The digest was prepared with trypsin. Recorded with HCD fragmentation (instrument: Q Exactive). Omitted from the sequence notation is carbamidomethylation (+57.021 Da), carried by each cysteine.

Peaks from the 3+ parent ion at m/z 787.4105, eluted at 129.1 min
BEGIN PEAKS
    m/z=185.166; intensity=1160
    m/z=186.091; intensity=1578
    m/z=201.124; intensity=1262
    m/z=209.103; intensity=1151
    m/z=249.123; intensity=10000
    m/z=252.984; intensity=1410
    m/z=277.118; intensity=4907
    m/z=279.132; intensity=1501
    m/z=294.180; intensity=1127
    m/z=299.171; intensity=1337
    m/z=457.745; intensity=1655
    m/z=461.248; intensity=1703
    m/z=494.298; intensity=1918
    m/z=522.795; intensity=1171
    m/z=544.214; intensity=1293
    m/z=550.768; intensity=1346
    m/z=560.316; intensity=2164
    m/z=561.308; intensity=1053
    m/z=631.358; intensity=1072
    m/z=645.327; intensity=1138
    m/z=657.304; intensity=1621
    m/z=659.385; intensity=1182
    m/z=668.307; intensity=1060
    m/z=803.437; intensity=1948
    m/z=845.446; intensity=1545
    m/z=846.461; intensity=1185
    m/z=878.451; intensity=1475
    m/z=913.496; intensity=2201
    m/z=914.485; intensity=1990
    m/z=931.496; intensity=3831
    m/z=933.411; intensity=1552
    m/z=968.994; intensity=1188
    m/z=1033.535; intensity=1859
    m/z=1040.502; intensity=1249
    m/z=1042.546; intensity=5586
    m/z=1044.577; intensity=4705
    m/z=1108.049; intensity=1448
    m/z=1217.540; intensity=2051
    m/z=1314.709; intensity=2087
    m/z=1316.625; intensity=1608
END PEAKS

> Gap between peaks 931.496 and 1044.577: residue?
A gap of 113.081 fits leucine or isoleucine (L/I), residue mass 113.084.

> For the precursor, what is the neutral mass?
2359.210 Da; that is (m/z − 1.00728) times 3.

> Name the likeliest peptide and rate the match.
FESGDFHLINGVLQTAHSLFK
Posterior probability: 90%

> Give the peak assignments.
294.180 is y2 +FK, 494.298 is y4 +SL, 631.358 is y5 +H, 803.437 is y7 +TA, 931.496 is y8 +Q, 1044.577 is y9 +L, 522.795 is y9^2, 1314.709 is y12 +NGV, 1042.546 is y19^2, 277.118 is b2 +FE, 933.411 is b8, 1217.540 is b11 +ING, 1316.625 is b12 +V, 913.496 is y8-H2O, 457.745 is y8-NH3^2, 1033.535 is y19-H2O^2, 249.123 is a2, 201.124 is internal-SL, 209.103 is internal-AH

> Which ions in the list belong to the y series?
y2, y4, y5, y7, y8, y9, y12 and y19.

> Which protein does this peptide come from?
Exportin-2 (NEMVEDRAFT_v1g185581, A7S4K7), residues 96 to 116.

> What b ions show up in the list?
b2, b8, b11 and b12.